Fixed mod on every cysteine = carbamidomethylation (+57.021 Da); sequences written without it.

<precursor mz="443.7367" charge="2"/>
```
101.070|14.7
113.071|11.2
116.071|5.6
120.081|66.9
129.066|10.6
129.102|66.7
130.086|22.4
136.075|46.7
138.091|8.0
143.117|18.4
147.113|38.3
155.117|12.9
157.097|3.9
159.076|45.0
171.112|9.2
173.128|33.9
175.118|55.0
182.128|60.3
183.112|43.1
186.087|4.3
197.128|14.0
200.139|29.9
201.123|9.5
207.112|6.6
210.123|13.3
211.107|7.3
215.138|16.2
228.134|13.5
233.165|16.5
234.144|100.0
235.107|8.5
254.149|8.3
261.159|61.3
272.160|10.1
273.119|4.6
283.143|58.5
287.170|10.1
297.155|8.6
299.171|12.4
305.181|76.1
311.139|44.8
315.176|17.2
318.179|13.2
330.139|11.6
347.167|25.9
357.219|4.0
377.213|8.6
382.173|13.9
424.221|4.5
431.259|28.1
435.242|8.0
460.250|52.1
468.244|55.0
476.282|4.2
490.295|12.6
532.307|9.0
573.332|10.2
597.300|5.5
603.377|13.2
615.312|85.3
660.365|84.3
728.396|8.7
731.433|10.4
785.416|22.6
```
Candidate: TGIFYASK
How sure: 99%
Chemical formula: C42H63N9O12 | Precursor error: -0.9 ppm | Cleavages seen: 7 of 7 | Protein: Flavodoxin (HMPREF9195_00100, A0AA87TG06) | Position in protein: 4-11
Peak annotations:
y_1: 147.113
y_2: 234.144
y_3: 305.181
y_4: 468.244
y_5: 615.312
y_6: 728.396
y_7: 785.416
b_2: 159.076
b_3: 272.160
y_1-H2O: 129.102
y_1-NH3: 130.086
y_3-H2O: 287.170
y_5-H2O: 597.300
b_3-H2O: 254.149
internal-GIF: 318.179
internal-FYA: 382.173
internal-IFY: 424.221
imm(F): 120.081
imm(Y): 136.075
Probably co-isolated: QVSILGDR, 2+, precursor 444.25. Ions: y_1 175.118, b_2 228.134, y_3 347.167, y_4 460.250, y_5 573.332, y_6 660.365

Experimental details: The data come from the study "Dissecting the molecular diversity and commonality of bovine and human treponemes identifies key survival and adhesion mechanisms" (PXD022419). Experimental condition: material: cell pellet. The enzyme used for digestion was trypsin. MS used: Q Exactive.